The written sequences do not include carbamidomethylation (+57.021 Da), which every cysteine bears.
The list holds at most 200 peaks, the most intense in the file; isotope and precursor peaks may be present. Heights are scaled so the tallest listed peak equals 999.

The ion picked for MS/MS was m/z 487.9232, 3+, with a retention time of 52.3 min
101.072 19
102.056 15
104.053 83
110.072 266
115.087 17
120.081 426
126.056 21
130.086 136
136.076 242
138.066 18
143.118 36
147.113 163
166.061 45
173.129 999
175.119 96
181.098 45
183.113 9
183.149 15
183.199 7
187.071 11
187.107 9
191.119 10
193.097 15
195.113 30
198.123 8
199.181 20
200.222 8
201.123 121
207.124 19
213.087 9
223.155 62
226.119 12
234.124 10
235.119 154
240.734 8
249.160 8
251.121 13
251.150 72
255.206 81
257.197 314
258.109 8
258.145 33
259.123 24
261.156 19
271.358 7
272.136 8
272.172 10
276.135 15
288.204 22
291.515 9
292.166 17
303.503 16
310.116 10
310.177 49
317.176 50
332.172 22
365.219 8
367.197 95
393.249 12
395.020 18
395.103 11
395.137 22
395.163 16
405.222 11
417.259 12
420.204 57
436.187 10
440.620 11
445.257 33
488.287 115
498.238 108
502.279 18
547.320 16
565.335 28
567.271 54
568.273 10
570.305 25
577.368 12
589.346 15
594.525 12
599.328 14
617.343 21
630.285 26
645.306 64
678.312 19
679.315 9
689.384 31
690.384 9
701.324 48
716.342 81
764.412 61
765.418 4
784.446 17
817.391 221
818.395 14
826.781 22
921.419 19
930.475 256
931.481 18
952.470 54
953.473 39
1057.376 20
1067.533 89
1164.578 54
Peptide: SLPPHLTAFMGYK
Conf.: very strong, 99%
Other candidates: none in contention
Modified residues: none
Molecular formula: C69H104N16O17S
Monoisotopic mass: 1460.7486 Da
Explained intensity: 66%
Backbone bonds with an ion: 11 of 12
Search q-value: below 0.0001
Protein: Putative 60s ribosomal protein L3 (A0A3Q0KFH7)
Neutral mass: 1460.748 Da
Stretches of unproven order: S1-L2
Fragment matches:
mz,ion
104.053,immonium M
110.072,immonium H
120.081,immonium F
130.086,y1-NH3
136.076,immonium Y
147.113,y1
173.129,a2
183.113,b2-H2O
195.113,internal PP
201.123,b2
207.124,internal PH-CO
223.155,internal HL-CO
235.119,internal PH
251.150,internal HL
292.166,y2-H2O
310.177,y2
332.172,internal PPH
367.197,y3
445.257,internal LPPH
498.238,y4
617.343,internal PPHLTA
645.306,y5
716.342,y6
817.391,y7
818.395,y7+i
930.475,y8
931.481,y8+i
1067.533,y9
1164.578,y10

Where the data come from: Organism(s): Schistosoma mansoni. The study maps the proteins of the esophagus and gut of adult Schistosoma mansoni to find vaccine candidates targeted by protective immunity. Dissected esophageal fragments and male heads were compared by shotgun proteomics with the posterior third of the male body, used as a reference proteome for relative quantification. Sample details: material: esophageal fragment; time: adult, 45 days after mouse infection. The sample was digested using trypsin.